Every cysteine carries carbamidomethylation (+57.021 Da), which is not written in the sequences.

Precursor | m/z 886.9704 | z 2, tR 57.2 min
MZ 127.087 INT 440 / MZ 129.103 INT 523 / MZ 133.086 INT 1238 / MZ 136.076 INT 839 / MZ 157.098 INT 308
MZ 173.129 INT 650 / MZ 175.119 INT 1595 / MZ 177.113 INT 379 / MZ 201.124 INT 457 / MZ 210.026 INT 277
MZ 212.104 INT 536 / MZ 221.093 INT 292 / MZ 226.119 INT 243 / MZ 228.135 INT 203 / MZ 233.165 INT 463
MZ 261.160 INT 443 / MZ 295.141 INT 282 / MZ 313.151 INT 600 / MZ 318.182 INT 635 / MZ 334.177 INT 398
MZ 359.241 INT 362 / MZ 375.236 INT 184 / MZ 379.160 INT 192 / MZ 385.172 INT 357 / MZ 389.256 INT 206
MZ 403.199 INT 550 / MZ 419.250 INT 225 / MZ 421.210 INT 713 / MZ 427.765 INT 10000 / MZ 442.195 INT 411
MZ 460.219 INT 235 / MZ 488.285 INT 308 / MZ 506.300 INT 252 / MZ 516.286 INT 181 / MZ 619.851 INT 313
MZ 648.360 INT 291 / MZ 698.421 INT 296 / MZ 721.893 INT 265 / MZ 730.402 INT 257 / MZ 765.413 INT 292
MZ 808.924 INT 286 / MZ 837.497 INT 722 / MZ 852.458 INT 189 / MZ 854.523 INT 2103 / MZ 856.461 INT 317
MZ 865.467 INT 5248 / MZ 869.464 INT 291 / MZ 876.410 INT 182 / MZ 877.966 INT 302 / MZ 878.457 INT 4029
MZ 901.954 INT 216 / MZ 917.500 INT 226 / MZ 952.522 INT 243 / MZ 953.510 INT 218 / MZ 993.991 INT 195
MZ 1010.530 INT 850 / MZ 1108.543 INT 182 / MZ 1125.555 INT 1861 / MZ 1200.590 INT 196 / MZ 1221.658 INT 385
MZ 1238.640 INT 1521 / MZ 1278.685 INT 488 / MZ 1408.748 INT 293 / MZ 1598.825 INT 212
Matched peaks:
m/z 129.103: a1
m/z 157.098: b1
m/z 175.119: y1
m/z 226.119: b2-H2O
m/z 313.151: b3-H2O
m/z 359.241: y3
m/z 379.160: internal SSFG
m/z 385.172: internal PTAD
m/z 403.199: internal FGPT
m/z 460.219: b4-H2O
m/z 488.285: y4
m/z 619.851: y11++
m/z 648.360: y12++
m/z 721.893: y13++
m/z 765.413: y14++
m/z 808.924: y15++
m/z 837.497: y7-NH3
m/z 854.523: y7
m/z 877.966: precursor-H2O++
m/z 878.457: precursor-NH3++
m/z 952.522: y8-NH3
m/z 1221.658: y11-NH3
m/z 1278.685: y12-NH3
m/z 1598.825: b15
Top hit: [Carbamyl]-LSSFGPTADPLREIAR (strong, 90%)
Modifications: carbamylation on the N-terminus
Elemental formula: C77H125N23O25
Monoisotopic mass: 1771.9217 Da
Precursor error: +2.6 ppm
Intensity explained: 32%
Bonds covered: 9 of 15
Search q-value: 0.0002
Source protein: Farnesyl diphosphate synthase (Modular protein) (NITINOP_0337, A0A0S4KPT7)
Stretches of unproven order: P6-D9, P10-R12, I14-A15

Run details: This one is from Candidatus Nitrospira inopinata. Peptides were produced with trypsin as the protease. Setup: Q Exactive HF, HCD.